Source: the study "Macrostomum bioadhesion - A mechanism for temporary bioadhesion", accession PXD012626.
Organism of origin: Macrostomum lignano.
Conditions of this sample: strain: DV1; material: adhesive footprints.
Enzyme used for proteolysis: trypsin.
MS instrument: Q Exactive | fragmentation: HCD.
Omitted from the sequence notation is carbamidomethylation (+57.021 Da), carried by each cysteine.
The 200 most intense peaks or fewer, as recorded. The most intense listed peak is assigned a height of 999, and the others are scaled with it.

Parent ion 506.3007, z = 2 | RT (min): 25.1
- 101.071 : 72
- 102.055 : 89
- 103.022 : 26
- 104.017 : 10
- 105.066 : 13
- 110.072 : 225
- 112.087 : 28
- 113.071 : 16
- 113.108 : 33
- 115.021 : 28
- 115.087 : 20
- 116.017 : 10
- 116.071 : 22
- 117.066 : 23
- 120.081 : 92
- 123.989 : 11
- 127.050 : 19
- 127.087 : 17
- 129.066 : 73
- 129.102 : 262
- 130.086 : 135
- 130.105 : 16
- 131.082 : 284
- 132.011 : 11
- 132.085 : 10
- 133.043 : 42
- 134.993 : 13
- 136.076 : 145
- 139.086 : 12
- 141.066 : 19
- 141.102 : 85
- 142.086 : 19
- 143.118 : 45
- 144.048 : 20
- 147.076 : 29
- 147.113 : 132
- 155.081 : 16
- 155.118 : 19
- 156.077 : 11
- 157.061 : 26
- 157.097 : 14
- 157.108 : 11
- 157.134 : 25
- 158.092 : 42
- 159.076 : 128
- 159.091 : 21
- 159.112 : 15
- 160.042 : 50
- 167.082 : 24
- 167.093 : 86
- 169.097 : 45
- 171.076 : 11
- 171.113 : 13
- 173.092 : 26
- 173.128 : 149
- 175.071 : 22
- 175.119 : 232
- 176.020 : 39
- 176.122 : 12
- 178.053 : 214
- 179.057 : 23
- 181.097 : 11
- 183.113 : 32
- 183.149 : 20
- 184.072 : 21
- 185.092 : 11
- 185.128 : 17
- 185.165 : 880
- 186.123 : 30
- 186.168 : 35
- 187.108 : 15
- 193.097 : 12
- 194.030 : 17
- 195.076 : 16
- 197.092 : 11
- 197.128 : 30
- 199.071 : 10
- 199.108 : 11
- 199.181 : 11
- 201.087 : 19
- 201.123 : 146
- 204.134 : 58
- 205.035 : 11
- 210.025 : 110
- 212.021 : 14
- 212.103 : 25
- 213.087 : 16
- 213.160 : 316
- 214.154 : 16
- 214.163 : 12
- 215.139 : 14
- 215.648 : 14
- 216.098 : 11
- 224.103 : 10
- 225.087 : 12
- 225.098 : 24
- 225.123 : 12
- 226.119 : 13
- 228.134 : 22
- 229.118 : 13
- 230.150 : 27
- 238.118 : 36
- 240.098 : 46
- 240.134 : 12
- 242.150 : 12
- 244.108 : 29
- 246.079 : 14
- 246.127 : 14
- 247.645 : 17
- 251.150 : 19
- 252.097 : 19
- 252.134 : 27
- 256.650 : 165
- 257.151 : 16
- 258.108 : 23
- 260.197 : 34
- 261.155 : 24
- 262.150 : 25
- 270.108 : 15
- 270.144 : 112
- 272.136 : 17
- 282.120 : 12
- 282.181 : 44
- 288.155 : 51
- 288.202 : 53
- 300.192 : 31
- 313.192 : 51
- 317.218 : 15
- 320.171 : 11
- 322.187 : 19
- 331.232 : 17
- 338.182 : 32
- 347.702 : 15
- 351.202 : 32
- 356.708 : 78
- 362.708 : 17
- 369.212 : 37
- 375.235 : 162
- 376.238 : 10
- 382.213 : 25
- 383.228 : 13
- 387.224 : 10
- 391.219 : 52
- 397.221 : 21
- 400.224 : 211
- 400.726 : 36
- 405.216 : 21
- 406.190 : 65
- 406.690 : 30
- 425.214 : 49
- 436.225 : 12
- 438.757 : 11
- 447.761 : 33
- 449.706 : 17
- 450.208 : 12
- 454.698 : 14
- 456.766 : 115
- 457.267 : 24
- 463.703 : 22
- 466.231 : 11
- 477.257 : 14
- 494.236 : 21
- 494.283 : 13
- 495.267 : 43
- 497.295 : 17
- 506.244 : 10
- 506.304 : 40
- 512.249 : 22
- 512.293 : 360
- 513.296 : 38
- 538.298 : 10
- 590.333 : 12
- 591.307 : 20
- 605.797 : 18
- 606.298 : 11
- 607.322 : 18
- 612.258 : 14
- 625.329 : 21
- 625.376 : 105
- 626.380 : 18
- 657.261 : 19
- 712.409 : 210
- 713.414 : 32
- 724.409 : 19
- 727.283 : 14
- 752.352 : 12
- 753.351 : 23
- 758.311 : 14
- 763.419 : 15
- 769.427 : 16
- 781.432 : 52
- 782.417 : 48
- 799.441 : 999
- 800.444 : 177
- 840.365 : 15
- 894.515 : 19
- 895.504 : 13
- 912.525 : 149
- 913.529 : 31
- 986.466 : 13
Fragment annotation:
175.119 → y1 +R
288.202 → y2 +L
375.235 → y3 +S
512.293 → y4 +H
256.650 → y4^2
625.376 → y5 +I
313.192 → y5^2
712.409 → y6 +S
356.708 → y6^2
799.441 → y7 +S
400.224 → y7^2
912.525 → y8 +L
456.766 → y8^2
213.160 → b2 +VL
300.192 → b3 +S
387.224 → b4 +S
157.108 → y1-H2O
158.092 → y1-NH3
494.283 → y4-H2O
495.267 → y4-NH3
247.645 → y4-H2O^2
347.702 → y6-H2O^2
781.432 → y7-H2O
782.417 → y7-NH3
391.219 → y7-H2O^2
894.515 → y8-H2O
895.504 → y8-NH3
447.761 → y8-H2O^2
282.181 → b3-H2O
369.212 → b4-H2O
185.165 → a2
497.295 → precursor-H2O^2
506.304 → precursor^2
147.076 → internal SS-CO
157.061 → internal SS-H2O
173.128 → internal LS-CO
175.071 → internal SS
183.113 → internal LS-H2O
201.123 → internal LS
225.098 → internal HS
251.150 → internal IH
270.144 → internal LSS-H2O
288.155 → internal LSS
320.171 → internal SIH-H2O
338.182 → internal SIH
425.214 → internal SSIH
110.072 → imm. H
112.087 → imm. R-NH3
176.122 → y1+i
186.168 → a2+i
214.163 → b2+i
257.151 → y4^2+i
376.238 → y3+i
400.726 → y7^2+i
457.267 → y8^2+i
513.296 → y4+i
626.380 → y5+i
713.414 → y6+i
800.444 → y7+i
913.529 → y8+i
Candidate: VLSSIHSLR (confidence 99%)
Modifications: none
Elemental formula: C44H78N14O13
Explained intensity: 58%
Bonds covered: 8 of 8
Measured neutral mass: 1010.587 Da
Order taken from the database: none